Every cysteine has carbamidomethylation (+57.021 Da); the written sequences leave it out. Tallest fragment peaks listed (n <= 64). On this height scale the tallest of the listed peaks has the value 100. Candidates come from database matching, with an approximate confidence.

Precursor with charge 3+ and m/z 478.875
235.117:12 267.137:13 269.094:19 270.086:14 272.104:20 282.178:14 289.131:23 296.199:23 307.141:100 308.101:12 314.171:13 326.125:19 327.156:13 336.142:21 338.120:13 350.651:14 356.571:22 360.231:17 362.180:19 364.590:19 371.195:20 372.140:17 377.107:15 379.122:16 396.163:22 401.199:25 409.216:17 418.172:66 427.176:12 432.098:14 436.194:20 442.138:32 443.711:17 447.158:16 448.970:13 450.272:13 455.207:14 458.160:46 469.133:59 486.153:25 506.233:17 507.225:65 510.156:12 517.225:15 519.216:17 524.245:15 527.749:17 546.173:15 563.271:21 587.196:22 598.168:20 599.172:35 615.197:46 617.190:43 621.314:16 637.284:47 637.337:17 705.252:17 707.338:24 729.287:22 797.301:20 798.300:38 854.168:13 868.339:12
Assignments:
307.141 y2 +CK
436.194 y3 +E
507.225 y4 +A
707.338 y6 +SL
486.153 b4
615.197 b5 +E
308.101 b5^2
289.131 y2-18
418.172 y3-18
563.271 y10-18^2
797.301 b7-18
458.160 a4
314.171 int(LAE)
326.125 int(MGH)
401.199 int(SLAE)
Rank 1: CMGHELSLAECK
Posterior probability: 0.99
Modifications: only the fixed ones
Calculated monoisotopic mass: 1433.6101 Da
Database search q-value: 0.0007
Residues whose order the peaks leave open: C1-H4, S7-L8, C11-K12

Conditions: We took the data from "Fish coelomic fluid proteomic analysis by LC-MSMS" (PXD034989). Digestion: trypsin. The peptides were measured on timsTOF Pro.